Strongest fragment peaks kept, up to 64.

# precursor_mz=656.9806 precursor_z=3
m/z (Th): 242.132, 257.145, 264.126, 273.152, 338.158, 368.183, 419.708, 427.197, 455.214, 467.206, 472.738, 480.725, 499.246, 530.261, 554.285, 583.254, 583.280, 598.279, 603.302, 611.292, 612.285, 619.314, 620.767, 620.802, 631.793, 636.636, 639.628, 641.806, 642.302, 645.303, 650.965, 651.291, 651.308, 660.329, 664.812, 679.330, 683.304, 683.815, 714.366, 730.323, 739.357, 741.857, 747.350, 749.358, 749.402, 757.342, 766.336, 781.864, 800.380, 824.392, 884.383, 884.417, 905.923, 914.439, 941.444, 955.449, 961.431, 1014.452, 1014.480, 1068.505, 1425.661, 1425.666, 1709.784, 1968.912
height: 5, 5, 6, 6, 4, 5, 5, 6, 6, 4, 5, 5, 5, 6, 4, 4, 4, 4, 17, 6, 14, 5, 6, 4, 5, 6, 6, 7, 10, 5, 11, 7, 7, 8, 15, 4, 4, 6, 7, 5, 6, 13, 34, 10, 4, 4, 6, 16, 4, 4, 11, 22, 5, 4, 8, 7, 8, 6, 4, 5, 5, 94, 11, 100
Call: (cam)-TTFHPAGSSAAHSGHYQR, probability 85%
Formula: C84H121N29O27 | Share of listed intensity explained: 44% | Bond coverage: 10 of 17 | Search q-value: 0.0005 | Order not shown by the fragments: A6-A10, H15-R18
Peak identities:
603.302	y4
660.329	y5
747.350	y6
884.417	y7
955.449	y8
664.812	y13^2+
1425.661	y14
781.864	y15^2+
1709.784	y16
905.923	y17^2+
1014.452	b10
683.815	b14^2+
730.323	y6-17
620.767	y12-17^2+
650.965	prec-18^3+
651.291	prec-17^3+
1968.912	prec

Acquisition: Organism: Mus musculus. Sample conditions: material: zona pellucida from MII oocytes. enzyme=trypsin.